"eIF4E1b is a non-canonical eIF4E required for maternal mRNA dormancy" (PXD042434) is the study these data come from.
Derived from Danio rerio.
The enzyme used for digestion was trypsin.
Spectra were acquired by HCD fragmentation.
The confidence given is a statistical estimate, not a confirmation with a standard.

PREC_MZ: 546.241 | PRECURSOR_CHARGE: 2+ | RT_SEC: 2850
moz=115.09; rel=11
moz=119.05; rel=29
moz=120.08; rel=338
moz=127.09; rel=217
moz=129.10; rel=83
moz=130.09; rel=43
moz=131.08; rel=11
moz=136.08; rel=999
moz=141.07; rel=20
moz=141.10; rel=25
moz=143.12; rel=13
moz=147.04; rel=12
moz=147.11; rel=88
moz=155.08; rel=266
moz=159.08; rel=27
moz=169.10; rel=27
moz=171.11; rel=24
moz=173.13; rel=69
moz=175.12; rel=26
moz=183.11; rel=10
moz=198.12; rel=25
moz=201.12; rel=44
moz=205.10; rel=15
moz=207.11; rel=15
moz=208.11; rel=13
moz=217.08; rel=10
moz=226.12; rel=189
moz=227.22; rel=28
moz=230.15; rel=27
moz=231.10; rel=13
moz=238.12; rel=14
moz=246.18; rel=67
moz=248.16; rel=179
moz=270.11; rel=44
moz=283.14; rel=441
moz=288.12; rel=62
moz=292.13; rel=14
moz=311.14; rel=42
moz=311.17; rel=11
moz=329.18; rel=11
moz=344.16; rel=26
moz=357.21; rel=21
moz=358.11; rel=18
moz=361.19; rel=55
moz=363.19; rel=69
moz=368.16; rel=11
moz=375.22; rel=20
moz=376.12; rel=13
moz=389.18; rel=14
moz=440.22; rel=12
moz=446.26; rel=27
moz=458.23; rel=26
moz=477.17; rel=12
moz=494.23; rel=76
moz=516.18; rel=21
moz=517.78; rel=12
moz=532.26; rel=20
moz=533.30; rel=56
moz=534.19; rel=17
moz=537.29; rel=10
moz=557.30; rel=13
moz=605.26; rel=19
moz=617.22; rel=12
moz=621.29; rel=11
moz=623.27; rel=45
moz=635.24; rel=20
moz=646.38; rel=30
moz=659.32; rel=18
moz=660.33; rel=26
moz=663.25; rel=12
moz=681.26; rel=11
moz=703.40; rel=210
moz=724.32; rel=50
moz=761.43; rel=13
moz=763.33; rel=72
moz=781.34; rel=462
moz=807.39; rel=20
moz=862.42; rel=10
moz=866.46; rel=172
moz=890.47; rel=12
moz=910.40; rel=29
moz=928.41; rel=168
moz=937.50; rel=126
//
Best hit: YFGTEMDTK (0.99)
Modifications: none; Molecular formula: C48H70N10O17S; Monoisotopic mass: 1090.4641 Da; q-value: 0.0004; Measured neutral mass: 1090.467 Da
What each peak is: imm(F) (120.08); y1-H2O (129.10); y1-NH3 (130.09); int(GT-CO) (131.08); imm(Y) (136.08); int(GT-H2O) (141.07); y1 (147.11); int(GT) (159.08); int(FG) (205.10); int(DT) (217.08); y2-H2O (230.15); int(TE) (231.10); y2 (248.16); int(GTE-H2O) (270.11); a2 (283.14); int(GTE) (288.12); b2 (311.14); int(EMD-H2O) (358.11); y3 (363.19); b3 (368.16); int(EMD) (376.12); int(TEMD) (477.17); y4 (494.23); y5-H2O (605.26); y5 (623.27); y6 (724.32); y7-H2O (763.33); y7 (781.34); y8-H2O (910.40); y8 (928.41)
Likely also present: GPAYGLSAEVK/2 at m/z 546.29, with b2 (155.08); b3 (226.12); y2 (246.18); y3 (375.22); b4 (389.18); y4 (446.26); y5 (533.30); y6 (646.38); y7 (703.40); y8 (866.46); y9 (937.50)